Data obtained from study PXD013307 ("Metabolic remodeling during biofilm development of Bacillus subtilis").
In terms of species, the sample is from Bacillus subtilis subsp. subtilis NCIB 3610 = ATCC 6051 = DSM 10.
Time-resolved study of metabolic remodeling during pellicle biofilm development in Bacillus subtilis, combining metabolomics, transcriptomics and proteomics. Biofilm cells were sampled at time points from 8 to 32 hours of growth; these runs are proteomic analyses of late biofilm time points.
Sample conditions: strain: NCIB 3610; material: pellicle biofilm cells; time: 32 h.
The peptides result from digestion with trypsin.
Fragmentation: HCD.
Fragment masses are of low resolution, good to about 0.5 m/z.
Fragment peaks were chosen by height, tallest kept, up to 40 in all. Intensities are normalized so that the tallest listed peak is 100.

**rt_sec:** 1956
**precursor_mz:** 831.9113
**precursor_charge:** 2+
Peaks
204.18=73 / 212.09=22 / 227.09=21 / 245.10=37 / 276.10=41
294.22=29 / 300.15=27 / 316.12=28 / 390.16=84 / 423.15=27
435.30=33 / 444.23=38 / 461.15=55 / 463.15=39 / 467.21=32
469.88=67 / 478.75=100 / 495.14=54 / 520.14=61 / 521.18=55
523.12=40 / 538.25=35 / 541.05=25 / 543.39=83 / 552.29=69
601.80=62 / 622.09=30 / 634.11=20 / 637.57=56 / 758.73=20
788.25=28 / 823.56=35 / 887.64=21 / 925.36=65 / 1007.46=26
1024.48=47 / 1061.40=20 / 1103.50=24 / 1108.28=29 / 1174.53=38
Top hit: RSNHPNYSFVAWGK - high, 99%
Mods: none
Chemical formula: C76H107N23O20
Error: +1.1 ppm
Matched intensity: 29%
Backbone bonds with an ion: 7 of 13
Protein: SPbeta prophage-derived aminoglycoside N(3')-acetyltransferase-like protein YokD (yokD, O32003)
Order not shown by the fragments: R1-H4, P5-Y7, S8-F9
Assignments: y2 at 204.18, y3 at 390.16, y4 at 461.15, b4 at 495.14, b7++ at 435.30, b9 at 1103.50, b9++ at 552.29, b10++ at 601.80, b13++ at 758.73, b2-NH3 at 227.09